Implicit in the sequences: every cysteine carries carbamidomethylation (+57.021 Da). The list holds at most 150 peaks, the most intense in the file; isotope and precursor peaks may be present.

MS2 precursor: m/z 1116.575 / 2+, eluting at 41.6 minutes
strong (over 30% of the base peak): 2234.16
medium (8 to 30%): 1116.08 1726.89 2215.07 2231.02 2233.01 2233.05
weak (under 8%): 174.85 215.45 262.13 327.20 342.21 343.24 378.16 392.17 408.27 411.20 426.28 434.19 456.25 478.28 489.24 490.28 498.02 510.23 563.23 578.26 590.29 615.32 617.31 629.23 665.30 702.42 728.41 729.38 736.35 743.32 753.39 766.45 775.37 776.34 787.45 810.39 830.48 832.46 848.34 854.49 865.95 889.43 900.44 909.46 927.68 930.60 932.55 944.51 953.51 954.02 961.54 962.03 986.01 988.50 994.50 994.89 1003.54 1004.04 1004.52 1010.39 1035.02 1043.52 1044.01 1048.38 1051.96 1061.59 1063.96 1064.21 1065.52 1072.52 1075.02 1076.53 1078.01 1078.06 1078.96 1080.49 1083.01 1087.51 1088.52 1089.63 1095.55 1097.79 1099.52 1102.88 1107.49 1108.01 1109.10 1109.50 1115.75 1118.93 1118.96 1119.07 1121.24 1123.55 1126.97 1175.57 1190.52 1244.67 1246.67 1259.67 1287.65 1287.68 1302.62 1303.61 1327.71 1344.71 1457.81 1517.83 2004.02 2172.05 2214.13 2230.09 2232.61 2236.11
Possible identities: no reliable match
Precursor neutral mass: 2231.135 Da

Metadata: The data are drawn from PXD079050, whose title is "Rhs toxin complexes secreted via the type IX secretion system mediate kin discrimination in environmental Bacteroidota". organism=Chryseobacterium nematophagum. Overnight culture supernatants were filtered and proteins precipitated with TCA, then digested with trypsin by FASP. Peptides were run by nanoLC on a C18 Aurora column coupled to a timsTOF HT in DDA-PASEF mode. Recorded for this sample: material: culture supernatant (secreted proteins); genotype: wild type; time: overnight culture; extract: TCA precipitation. The digesting enzyme was trypsin. The mass spectrometer was timsTOF HT.